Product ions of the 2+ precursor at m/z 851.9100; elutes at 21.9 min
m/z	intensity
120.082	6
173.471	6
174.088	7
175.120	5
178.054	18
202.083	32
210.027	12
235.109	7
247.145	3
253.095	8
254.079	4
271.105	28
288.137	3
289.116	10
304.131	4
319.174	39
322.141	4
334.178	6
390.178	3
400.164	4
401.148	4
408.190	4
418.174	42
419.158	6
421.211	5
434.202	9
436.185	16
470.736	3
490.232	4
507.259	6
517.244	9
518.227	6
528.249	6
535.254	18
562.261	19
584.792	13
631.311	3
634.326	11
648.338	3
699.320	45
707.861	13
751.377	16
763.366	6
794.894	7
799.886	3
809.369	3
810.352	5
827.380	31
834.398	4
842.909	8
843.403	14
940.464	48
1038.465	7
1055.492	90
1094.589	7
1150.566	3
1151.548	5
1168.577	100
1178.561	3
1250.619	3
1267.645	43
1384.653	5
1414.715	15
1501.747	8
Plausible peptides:
  NSSFVIDLQHQDGSR (almost certain)
Modified residues: none
Calculated mass: 1701.8071 Da
Share of listed intensity explained: 91%
Bond coverage: 13 of 14
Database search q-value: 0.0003
Protein: S-layer protein (KsCSTR_09970, A0A6G7GLF5)
Measured neutral mass: 1701.805 Da
Cleavage: one end was not made by the enzyme
Fragment assignments: F immonium at 120.08; a2 at 174.09; y1 at 175.12; b2 at 202.08; int. SF at 235.11; int. FV at 247.15; b3-H2O at 271.11; b3 at 289.12; int. SSF-H2O at 304.13; y3 at 319.17; int. SSF at 322.14; int. SFV at 334.18; a4 at 408.19; b4-H2O at 418.17; b4-NH3 at 419.16; int. SSFV at 421.21; y4 at 434.20; b4 at 436.19; y8++ at 470.74; a5 at 507.26; b5-H2O at 517.24; b5-NH3 at 518.23; y9++ at 528.25; b5 at 535.25; y5 at 562.26; y10++ at 584.79; b6-NH3 at 631.31; y11++ at 634.33; b6 at 648.34; y6 at 699.32; y12++ at 707.86; y13++ at 751.38; b7 at 763.37; y14++ at 794.89; y7-H2O at 809.37; y7-NH3 at 810.35; y7 at 827.38; p-H2O++ at 842.91; p-NH3++ at 843.40; y8 at 940.46; y9-NH3 at 1038.47; y9 at 1055.49; y10-H2O at 1150.57; y10-NH3 at 1151.55; y10 at 1168.58; y11-NH3 at 1250.62; y11 at 1267.65; b12 at 1384.65; y12 at 1414.72; y13 at 1501.75

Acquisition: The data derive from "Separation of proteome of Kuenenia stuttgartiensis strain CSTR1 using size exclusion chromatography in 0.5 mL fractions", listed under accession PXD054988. Species: Candidatus Kuenenia stuttgartensis. Experimental condition: run type: fraction series; strain: CSTR1; material: cell extract; extract: size exclusion fraction F3 (0.5 mL); fraction: F3. Proteins were digested with trypsin. Mass spectrometer Orbitrap Fusion, fragmentation HCD.